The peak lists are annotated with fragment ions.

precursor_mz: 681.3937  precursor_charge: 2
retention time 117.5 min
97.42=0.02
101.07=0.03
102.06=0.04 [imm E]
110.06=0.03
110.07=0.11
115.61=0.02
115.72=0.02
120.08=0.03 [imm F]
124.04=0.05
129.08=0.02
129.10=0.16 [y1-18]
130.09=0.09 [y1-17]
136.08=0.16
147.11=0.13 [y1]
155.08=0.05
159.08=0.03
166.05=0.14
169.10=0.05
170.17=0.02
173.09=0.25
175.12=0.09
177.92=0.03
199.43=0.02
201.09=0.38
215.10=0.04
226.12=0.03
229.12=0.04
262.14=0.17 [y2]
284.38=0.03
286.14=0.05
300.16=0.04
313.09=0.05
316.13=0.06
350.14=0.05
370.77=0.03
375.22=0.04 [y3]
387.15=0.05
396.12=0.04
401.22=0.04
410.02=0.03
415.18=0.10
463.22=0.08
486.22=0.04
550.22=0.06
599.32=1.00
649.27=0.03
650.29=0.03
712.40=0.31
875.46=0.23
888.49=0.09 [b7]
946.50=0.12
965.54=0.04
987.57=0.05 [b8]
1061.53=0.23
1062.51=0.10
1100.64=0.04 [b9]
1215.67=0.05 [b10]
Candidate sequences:
1. KRDIFVEVLDK 0.90
PTMs: none
Theoretical neutral mass: 1360.7715 Da
Intensity explained: 17%
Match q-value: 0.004
From protein: Threonine--tRNA ligase (thrS, P56071)
Observed mass: 1360.773 Da
Residues the ladder does not order: K1-E7

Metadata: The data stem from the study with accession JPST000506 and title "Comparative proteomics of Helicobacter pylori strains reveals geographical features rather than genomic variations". enzyme=trypsin.